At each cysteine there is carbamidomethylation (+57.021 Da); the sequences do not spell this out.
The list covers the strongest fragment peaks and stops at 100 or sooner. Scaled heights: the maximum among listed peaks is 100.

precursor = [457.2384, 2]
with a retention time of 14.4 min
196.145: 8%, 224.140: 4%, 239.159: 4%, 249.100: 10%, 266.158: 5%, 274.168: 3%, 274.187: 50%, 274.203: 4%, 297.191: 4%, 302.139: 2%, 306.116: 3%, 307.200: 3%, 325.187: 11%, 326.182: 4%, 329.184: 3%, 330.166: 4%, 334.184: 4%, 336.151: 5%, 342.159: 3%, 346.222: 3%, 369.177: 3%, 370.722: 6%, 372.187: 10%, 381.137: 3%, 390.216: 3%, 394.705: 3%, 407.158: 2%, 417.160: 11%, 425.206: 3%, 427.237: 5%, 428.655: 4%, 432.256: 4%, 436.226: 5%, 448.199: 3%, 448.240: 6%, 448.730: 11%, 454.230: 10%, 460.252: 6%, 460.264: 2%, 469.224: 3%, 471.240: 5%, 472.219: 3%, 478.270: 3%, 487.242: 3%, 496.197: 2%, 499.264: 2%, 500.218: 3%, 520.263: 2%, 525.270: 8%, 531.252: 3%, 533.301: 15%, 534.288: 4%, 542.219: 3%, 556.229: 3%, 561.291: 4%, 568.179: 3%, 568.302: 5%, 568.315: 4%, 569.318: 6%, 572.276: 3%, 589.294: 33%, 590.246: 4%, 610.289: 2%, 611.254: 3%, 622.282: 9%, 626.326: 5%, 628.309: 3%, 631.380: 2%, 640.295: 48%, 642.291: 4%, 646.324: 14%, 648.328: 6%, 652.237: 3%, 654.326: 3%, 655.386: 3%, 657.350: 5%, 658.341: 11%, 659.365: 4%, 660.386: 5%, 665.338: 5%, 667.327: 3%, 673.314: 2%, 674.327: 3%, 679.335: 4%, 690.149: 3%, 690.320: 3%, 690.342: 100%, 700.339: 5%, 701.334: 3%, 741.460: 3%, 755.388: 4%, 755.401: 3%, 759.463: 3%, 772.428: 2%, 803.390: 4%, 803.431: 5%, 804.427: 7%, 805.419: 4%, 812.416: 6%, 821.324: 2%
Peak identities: no ion series assigned
Leading candidate: none found
Observed mass: 912.462 Da

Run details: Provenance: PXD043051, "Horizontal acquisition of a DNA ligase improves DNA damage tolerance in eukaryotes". Biological source: Adineta vaga. Soluble protein extraction by Dounce lysis, dialysis, FASP tryptic digestion, nanoUHPLC (C18 25 cm) on timsTOF Pro (Bruker) nanoLC-MS/MS. Sample details: material: whole animal soluble protein extract. The digestion used trypsin. The data come from timsTOF Pro.